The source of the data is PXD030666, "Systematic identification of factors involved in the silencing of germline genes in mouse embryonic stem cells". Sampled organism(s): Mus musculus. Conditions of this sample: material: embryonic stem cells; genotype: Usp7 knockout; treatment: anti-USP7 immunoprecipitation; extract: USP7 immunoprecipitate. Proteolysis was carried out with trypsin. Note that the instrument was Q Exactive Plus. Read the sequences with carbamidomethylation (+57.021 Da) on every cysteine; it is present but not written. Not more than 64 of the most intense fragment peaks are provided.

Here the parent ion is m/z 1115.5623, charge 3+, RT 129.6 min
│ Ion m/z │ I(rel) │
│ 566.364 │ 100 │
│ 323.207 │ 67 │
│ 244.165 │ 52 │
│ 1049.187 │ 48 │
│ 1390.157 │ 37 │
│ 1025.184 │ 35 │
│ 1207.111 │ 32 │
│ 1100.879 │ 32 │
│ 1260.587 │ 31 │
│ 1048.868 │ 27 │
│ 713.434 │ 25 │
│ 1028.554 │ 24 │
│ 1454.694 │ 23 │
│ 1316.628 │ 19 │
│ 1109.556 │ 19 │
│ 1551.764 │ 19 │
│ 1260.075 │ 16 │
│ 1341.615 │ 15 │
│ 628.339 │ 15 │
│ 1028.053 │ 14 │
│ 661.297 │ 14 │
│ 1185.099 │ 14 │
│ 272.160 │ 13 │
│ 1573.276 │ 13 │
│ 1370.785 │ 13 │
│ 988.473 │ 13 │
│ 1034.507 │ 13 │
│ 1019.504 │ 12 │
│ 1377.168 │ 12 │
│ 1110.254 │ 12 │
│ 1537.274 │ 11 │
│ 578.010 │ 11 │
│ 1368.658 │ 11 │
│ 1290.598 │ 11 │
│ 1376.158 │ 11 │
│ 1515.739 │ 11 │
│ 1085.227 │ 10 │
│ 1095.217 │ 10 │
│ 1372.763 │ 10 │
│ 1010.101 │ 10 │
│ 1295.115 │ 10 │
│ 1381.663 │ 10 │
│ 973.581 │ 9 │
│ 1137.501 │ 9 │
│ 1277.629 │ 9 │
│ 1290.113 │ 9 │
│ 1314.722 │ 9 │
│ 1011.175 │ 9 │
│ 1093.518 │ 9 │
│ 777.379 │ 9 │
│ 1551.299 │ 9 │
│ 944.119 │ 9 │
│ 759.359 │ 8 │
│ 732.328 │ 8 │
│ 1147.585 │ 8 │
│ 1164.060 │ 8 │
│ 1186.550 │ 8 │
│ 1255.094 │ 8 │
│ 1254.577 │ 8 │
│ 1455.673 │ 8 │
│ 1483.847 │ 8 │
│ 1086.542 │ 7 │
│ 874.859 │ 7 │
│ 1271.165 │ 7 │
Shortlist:
  TVAPSTCSKPTCPPPELLGGPSVFIFPPKPK and a calcium ion in place of two protons (+37.947 Da), position not fixed by the fragments (40%)
Neutral mass: 3343.665 Da
Labelled peaks: 244.165 [y(2)]; 272.160 [b(3)]; 323.207 [PPK internal]; 566.364 [y(5)]; 661.297 [PSTCSK internal]; 713.434 [y(6)]; 874.859 [b(16)²⁺]; 973.581 [y(8)]; 1025.184 [y(28)³⁺]; 1028.053 [y(19)²⁺]; 1028.554 [y(19)²⁺ iso1]; 1109.556 [prec-H2O³⁺]; 1186.550 [b(23)²⁺]; 1207.111 [y(22)²⁺]; 1260.075 [b(24)²⁺]; 1260.587 [b(24)²⁺ iso1]; 1271.165 [y(23)²⁺]; 1290.598 [b(12)]; 1316.628 [b(25)²⁺]; 1370.785 [y(13)]; 1381.663 [b(26)-NH3²⁺]; 1390.157 [b(26)²⁺]; 1483.847 [y(14)]; 1537.274 [y(28)²⁺]